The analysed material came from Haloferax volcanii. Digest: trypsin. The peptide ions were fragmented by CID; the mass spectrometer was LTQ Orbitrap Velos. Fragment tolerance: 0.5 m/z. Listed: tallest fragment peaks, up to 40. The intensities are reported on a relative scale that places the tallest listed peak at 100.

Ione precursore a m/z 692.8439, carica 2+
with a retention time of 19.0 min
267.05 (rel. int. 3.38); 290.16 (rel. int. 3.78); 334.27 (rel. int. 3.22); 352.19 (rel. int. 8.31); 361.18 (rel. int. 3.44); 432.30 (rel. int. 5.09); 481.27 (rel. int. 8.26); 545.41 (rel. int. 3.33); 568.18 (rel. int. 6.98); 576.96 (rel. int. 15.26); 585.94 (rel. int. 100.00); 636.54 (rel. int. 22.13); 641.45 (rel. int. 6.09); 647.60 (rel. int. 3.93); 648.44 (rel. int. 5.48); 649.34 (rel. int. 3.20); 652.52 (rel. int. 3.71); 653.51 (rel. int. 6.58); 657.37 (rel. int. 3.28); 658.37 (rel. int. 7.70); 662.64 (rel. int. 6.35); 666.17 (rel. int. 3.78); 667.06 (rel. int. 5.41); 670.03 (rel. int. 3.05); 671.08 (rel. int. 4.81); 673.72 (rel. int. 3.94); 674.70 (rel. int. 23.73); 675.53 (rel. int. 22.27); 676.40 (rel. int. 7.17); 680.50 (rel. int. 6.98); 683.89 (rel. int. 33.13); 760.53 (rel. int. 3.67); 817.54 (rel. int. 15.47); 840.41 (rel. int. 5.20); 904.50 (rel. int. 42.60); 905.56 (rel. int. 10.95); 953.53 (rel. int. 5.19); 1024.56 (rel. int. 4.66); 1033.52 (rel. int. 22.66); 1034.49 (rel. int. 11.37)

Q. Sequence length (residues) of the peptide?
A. Peptide length = 13 residues.

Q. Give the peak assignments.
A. 290.16 -> y2 +DR | 361.18 -> y3 +A | 432.30 -> y4 +A | 545.41 -> y5 +I | 760.53 -> y7 +SQ | 817.54 -> y8 +G | 904.50 -> y9 +S | 1033.52 -> y10 +E | 585.94 -> y11²⁺ +H | 636.54 -> y12²⁺ +T | 352.19 -> b3 +ITH | 481.27 -> b4 +E | 568.18 -> b5 +S | 840.41 -> b8 +GSQ | 953.53 -> b9 +I | 1024.56 -> b10 +A | 576.96 -> y11-H2O²⁺ | 334.27 -> b3-H2O | 683.89 -> parent-H2O²⁺ | 905.56 -> y9 isotope | 1034.49 -> y10 isotope

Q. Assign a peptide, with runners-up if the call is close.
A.
1) ITHESGSQIAADR 99%

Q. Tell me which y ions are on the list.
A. y2, y3, y4, y5, y7, y8, y9, y10, y11 and y12.

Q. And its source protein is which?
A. Type IV pilin N-terminal domain-containing protein (JK351_10340, A0A8T5CZW9), residues 76 to 88.

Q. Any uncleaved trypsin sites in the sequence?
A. Missed cleavages: none.

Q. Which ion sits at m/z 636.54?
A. The ion y12²⁺ accounts for m/z 636.54: the last 12 residues (THESGSQIAADR), charge 2+.